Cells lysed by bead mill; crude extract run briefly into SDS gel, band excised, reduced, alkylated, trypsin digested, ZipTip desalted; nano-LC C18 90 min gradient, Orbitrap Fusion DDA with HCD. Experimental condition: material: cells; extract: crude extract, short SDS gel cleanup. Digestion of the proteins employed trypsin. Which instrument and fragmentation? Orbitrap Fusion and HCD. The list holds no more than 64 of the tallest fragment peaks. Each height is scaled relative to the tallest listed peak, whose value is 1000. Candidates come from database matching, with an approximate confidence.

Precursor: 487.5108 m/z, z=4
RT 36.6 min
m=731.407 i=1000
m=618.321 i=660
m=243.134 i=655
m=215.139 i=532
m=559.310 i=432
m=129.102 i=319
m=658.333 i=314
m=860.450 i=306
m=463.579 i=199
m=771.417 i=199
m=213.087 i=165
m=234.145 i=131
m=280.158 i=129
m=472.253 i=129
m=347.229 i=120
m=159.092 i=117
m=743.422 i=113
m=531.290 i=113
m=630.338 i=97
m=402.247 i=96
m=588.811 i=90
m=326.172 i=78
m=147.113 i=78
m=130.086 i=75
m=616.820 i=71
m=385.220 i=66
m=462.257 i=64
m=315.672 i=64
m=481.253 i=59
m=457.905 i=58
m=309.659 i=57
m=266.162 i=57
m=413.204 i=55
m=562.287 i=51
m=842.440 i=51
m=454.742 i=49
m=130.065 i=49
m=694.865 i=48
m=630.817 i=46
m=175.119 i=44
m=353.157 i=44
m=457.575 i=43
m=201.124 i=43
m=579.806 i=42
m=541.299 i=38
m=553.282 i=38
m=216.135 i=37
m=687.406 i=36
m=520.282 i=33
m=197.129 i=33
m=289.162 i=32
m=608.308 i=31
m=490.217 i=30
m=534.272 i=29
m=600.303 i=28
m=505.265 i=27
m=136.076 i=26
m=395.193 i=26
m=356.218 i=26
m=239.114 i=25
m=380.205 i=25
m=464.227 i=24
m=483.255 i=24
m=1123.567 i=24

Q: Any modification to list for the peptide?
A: No modification to report.

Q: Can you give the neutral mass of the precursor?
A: 1946.014 Da, the result of (m/z minus 1.00728) times 4.

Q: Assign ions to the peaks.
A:
129.10 → y1-H2O
130.09 → y1-NH3
147.11 → y1
159.09 → Imm-W
216.14 → y2-H2O
234.15 → y2
280.16 → y5 2+
326.17 → int. PDI
347.23 → y3
353.16 → int. HTN
380.21 → int. NHK
385.22 → b3
413.20 → int. PDIS
454.74 → b7 2+
462.26 → y4
463.58 → b11 3+
472.25 → b4
481.25 → int. TNHK
483.26 → precursor-NH3 4+
490.22 → int. HTNH
505.27 → b8 2+
520.28 → y9 2+
534.27 → b13 3+
541.30 → y5-H2O
553.28 → b9-H2O 2+
559.31 → y5
562.29 → b9 2+
579.81 → y10-H2O 2+
588.81 → y10 2+
630.34 → a5
630.82 → b10 2+
658.33 → b5
687.41 → y6
694.87 → b11 2+
743.42 → a6
771.42 → b6
1123.57 → b9

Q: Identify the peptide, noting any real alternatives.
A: RVESWIHTNHKPDISK (99%)
Probable co-eluting peptide: IEISELNR [z=2] - y1 175.12, b2 243.13, y2 289.16, b3 356.22, y3 402.25, y4 531.29, y5 618.32, y6 731.41, y7 860.45